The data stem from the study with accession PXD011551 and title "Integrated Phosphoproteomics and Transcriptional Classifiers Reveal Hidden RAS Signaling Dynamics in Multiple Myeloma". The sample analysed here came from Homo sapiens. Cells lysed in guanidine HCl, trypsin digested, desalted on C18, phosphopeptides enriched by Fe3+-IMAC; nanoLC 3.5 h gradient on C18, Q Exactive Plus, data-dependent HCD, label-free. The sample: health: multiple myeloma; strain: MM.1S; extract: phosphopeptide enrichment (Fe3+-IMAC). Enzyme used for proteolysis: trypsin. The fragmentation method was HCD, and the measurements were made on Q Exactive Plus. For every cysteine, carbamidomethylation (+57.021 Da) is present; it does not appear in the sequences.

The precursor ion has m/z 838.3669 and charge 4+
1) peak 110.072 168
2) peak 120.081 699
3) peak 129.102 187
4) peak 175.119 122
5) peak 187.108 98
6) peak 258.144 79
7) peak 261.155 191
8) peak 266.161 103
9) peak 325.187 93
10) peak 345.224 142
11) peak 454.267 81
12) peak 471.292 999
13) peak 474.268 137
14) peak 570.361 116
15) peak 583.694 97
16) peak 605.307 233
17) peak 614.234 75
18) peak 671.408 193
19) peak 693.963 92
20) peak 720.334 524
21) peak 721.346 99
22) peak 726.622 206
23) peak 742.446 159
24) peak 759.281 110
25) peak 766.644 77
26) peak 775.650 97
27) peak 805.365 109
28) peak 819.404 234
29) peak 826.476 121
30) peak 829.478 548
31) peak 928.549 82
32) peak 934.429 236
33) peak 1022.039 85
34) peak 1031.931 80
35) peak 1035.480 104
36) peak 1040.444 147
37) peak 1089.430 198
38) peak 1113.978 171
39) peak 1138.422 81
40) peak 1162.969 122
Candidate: HKKPVNYS(ph)QFDHS(ph)DSDDDFVSATVPLNK (0.20) or HKKPVNYS(ph)QFDHSDS(ph)DDDFVSATVPLNK (0.20) or HKKPVNYSQFDHS(ph)DS(ph)DDDFVSATVPLNK (0.15) or HKKPVNY(ph)S(ph)QFDHSDSDDDFVSATVPLNK (0.10)
Same sequence; the site is what is uncertain.
Peak assignments (top candidate): 110.072 (imm H), 120.081 (imm F), 129.102 (y1-H2O), 187.108 (int(VS)), 258.144 (int(VSA)), 261.155 (y2), 266.161 (b2), 325.187 (int(PLN)), 454.267 (y4-NH3), 471.292 (y4), 570.361 (y5), 671.408 (y6), 742.446 (y7), 759.281 (b18³⁺), 829.478 (y8), 928.549 (y9), 1089.430 (b18-H3PO4²⁺), 1138.422 (b18²⁺), 1162.969 (b19-H3PO4²⁺)